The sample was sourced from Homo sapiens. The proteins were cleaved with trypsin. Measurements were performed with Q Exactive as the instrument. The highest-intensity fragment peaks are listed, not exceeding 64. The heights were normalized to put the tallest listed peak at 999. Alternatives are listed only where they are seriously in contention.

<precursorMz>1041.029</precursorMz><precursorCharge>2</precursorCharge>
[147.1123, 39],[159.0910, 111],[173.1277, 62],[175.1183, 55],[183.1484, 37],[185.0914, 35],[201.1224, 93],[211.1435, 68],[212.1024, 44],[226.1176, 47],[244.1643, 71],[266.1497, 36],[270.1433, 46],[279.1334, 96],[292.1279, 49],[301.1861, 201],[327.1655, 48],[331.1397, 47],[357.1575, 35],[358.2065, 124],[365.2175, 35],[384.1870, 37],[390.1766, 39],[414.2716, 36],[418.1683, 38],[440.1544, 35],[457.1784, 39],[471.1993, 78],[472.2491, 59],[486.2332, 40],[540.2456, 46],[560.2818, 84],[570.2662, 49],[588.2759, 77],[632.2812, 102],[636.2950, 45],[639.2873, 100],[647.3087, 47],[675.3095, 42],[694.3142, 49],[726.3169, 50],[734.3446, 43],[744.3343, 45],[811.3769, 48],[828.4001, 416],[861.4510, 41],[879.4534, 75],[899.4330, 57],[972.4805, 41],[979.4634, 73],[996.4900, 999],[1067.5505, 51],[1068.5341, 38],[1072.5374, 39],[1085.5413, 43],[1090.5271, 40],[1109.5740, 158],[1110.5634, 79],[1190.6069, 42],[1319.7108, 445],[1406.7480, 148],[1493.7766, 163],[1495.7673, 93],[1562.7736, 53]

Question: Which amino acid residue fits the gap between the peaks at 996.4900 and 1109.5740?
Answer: Delta = 113.0840; match: leucine or isoleucine (L/I) (residue mass 113.0841).

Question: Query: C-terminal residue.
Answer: Lysine, K.

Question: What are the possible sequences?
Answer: GLSSGWSSPLLPAPVC(+57.02)NPNK
Certainty: firm, 99%

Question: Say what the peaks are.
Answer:
y(1)+	147.1123
W immonium	159.0910
int LS-CO	173.1277
int PL-CO	183.1484
int SP	185.0914
int LS	201.1224
int PL	211.1435
int NP	212.1024
int PAP	266.1497
b(4)-H2O+	327.1655
int SGW	331.1397
int PVC(+57.02)	357.1575
y(3)+	358.2065
int PAPV	365.2175
b(5)-H2O+	384.1870
int SSGW	418.1683
int PVC(+57.02)N	471.1993
y(4)+	472.2491
a(6)+	560.2818
b(6)-H2O+	570.2662
b(6)+	588.2759
y(5)+	632.2812
int PAPVC(+57.02)N	639.2873
a(7)+	647.3087
b(7)+	675.3095
b(8)-H2O+	744.3343
y(7)-NH3+	811.3769
y(7)+	828.4001
y(8)+	899.4330
b(10)+	972.4805
y(9)-NH3+	979.4634
y(9)+	996.4900
b(11)-H2O+	1067.5505
y(10)+	1109.5740
y(12)+	1319.7108
y(13)+	1406.7480
y(14)+	1493.7766